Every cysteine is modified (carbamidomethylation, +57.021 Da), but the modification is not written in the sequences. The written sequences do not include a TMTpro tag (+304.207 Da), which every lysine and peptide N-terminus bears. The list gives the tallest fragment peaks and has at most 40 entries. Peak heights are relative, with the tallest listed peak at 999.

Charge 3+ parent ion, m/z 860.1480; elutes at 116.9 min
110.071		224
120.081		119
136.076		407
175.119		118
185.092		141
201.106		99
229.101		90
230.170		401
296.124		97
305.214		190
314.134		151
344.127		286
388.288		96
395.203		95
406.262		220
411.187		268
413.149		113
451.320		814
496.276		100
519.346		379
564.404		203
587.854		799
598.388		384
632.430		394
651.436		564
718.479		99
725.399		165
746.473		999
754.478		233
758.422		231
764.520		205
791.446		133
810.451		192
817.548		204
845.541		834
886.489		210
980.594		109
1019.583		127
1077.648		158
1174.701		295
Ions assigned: y1 +K (451.320), y2 +L (564.404), y3 +S (651.436), y4 +I (764.520), y6 +SE (980.594), y7 +P (1077.648), y8 +P (1174.701), y8²⁺ (587.854), b1 +T (406.262), b2 +L (519.346), b3 +I (632.430), b4 +N (746.473), b5 +V (845.541), a4 (718.479), a5 (817.548), int PS (185.092), int PM-CO (201.106), int PM (229.101), int SEP-H2O (296.124), int SEP (314.134), int PMD (344.127), int SEPP (411.187), intact tag (305.214)
Ranking:
1. TLINVPMDSEPPSEISLK	99%
Modifications: only the fixed ones
Formula: C102[13C]14H194N22[15N]4O36S
Calculated mass: 2577.4221 Da
Matched intensity: 69%
Backbone bonds with an ion: 12 of 17
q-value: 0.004
Protein: Coatomer subunit beta (COPB1, P53618)
Position in protein: 10-27
Observed mass: 2577.422 Da
Termini: one end was not made by the enzyme
Order not fixed by the main ion series: P6-E10, S13-E14

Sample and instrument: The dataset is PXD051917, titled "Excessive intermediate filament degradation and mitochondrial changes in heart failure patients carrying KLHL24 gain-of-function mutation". Biological source: Homo sapiens. Digestion of the proteins employed trypsin. Run on Orbitrap Exploris 480, fragmented with HCD.